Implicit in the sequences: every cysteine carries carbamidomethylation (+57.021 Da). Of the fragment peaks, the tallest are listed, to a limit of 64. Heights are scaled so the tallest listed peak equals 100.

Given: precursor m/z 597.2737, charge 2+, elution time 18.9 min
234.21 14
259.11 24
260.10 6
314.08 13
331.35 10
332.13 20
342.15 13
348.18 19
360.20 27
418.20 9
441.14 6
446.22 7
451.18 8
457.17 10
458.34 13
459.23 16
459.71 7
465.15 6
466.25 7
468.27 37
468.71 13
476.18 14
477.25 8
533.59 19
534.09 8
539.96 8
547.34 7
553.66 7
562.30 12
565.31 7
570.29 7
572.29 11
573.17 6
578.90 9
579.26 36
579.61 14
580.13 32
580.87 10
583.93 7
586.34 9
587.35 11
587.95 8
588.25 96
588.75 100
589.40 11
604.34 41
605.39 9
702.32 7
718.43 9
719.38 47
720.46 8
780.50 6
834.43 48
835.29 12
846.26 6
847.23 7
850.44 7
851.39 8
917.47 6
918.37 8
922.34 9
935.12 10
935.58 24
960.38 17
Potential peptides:
1. (+27.99)-VMTDDKQNSK	0.85
Modifications: formylation on the N-terminus; Monoisotopic mass: 1192.5394 Da; Precursor mass error: -5.5 ppm; Intensity explained: 55%; Bonds covered: 7 of 9; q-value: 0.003; Residues whose order the peaks leave open: V1-M2, S9-K10
Assignments:
parent-18^2 588.75
y7 834.43
y6 719.38
y5 604.34
y8^2 468.27
b3 360.20
b2 259.11
y8 935.58
a3 332.13
y3 348.18
b8 960.38
y4-17 or y8-18^2 459.23
y2 234.21
y4 476.18
b3-18 342.15
y7 M+1 835.29
b5-18 572.29
y5-17 587.35
b4-18 457.17
y5-18 586.34
y5 M+1 605.39
b6 718.43
y6 M+1 720.46
y8-17 918.37
y6-17 702.32
y8-18 917.47
b7 846.26

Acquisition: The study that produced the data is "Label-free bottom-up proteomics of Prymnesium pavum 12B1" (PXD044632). The sample was prepared from Prymnesium parvum. Recorded for this sample: strain: 12B1; material: lyophilized cell pellet; extract: tryptic peptides (urea/SDS lysate). Digest: trypsin. Instrument: Orbitrap Fusion; fragmentation: CID. Fragment masses are of low resolution, good to about 0.5 m/z.